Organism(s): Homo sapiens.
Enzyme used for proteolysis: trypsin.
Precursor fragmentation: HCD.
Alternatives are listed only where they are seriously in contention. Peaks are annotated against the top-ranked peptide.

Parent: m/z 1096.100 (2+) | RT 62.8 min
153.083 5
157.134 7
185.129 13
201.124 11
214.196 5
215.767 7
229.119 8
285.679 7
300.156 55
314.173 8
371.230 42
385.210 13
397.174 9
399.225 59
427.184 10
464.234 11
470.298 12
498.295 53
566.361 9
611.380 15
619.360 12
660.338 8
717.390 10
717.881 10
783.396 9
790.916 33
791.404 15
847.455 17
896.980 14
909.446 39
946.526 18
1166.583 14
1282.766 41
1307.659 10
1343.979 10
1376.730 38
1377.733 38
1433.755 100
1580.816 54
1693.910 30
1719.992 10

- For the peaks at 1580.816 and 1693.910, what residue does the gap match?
  The difference is 113.094, which corresponds to leucine or isoleucine (L/I), residue mass 113.084.

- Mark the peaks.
  y3 +WMK: 464.234
y7: 909.446
y9 +TR: 1166.583
y11 +PL: 1376.730
y12 +G: 1433.755
y13 +F: 1580.816
y13^2: 790.916
y14 +L: 1693.910
y14^2: 847.455
y16^2 +VV: 946.526
b2 +AL: 185.129
b3 +D: 300.156
b4 +V: 399.225
b5 +V: 498.295
b6 +L: 611.380
b12: 1282.766
a2: 157.134
a4: 371.230
a5: 470.298
LD-28 internal: 201.124
LD internal: 229.119
DVV internal: 314.173
y11+i: 1377.733

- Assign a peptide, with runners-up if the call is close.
  - ALDVVLFGPLTRPPHNWMK - 99%

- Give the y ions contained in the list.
  y3, y7, y9, y11, y12, y13, y14 and y16.

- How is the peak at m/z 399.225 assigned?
  The peak at m/z 399.225 comes from b4, that is, the first 4 residues (ALDV), charge 1+.

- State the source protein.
  Stromal interaction molecule 2 (STIM2, Q9P246), residues 198 to 216.

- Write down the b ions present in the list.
  b2, b3, b4, b5, b6 and b12.